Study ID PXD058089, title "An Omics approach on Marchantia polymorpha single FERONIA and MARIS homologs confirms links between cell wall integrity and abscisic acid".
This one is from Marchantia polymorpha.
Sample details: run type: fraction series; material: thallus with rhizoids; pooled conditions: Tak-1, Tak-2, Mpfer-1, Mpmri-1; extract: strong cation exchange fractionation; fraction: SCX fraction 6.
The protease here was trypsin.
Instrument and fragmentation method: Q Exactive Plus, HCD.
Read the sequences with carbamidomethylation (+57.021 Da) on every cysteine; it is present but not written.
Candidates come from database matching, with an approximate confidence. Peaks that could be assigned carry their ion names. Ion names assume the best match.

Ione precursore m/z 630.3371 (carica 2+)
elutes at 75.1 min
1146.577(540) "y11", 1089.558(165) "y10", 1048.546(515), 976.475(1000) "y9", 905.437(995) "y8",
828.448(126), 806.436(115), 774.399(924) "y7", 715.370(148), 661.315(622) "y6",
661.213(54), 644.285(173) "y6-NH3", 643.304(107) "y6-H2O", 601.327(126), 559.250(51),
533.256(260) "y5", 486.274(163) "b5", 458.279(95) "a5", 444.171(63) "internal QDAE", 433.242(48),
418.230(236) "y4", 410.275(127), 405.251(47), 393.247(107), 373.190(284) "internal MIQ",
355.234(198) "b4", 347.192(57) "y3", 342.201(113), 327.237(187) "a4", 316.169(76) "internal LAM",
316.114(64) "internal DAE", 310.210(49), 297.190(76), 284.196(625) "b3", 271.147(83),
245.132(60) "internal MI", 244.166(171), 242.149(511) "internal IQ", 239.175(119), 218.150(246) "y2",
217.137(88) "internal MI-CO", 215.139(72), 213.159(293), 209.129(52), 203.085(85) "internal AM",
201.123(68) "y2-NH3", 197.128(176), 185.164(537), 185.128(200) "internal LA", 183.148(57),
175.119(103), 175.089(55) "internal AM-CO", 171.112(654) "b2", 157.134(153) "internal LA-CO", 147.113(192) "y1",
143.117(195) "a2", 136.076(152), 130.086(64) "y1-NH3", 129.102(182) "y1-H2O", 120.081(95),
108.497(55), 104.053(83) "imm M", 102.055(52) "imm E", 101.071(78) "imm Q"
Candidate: IGLAMIQDAEAK
Assignment confidence: very high, 99%
Modified residues: none
Elemental formula: C54H94N14O18S
Explained intensity: 73%
Cleavages seen: 11 of 11
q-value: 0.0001
Protein's organism: Marchantia polymorpha
Observed mass: 1258.660 Da
Order not shown by the fragments: none